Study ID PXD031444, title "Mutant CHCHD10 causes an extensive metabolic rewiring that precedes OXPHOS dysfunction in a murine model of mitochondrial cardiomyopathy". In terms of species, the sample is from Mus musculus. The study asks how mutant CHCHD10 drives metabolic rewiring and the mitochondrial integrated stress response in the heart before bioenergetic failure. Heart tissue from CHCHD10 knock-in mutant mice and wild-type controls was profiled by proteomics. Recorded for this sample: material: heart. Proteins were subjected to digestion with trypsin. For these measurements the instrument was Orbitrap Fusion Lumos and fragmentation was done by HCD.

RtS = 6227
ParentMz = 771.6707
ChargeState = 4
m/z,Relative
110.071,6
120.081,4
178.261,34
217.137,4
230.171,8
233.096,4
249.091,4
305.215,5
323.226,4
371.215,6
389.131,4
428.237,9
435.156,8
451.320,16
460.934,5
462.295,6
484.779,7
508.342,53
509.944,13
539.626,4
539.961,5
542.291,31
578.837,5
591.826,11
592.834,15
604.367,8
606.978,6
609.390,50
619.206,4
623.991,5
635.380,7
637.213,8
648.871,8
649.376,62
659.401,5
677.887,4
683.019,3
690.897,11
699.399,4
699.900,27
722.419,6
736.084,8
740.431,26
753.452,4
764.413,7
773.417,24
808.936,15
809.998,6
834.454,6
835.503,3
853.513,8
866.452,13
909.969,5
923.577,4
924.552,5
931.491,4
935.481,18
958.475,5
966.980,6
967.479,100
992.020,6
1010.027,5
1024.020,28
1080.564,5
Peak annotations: 967.48: b12++, 649.38: b6++, 508.34: y2+, 609.39: y3+, 1024.02: b13++, 699.90: b7++, 740.43: y4+, 773.42: b8++, 451.32: y1+, 808.94: b9++, 592.83: b5++, 866.45: b10++, 690.90: b7-H2O++, 435.16: int TM[+15.9949]AD, 853.51: y5+, 764.41: b8-H2O++, 722.42: y4-H2O+, 992.02: y16-H2O++, 462.30: b3++, 1080.56: b14++, 909.97: b11++, 305.22: tag ion, 924.55: y6+, 958.48: b12-H2O++, 389.13: int ADSD, 923.58: b3+, 233.10: int MT, 249.09: int TM[+15.9949], 835.50: y5-H2O+
Candidate peptides:
  [+304.2071]-K[+304.2071]ADC[+57.0215]TITM[+15.9949]ADSDLLALMTGK[+304.2071] [firm]
Chemical formula: C113[13C]21H230N26[15N]6O42S3 | Mass error: +0.1 ppm | Share of listed intensity explained: 66% | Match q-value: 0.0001 | Neutral mass: 3082.654 Da | Residues whose order the peaks leave open: K1-D3, C4-T5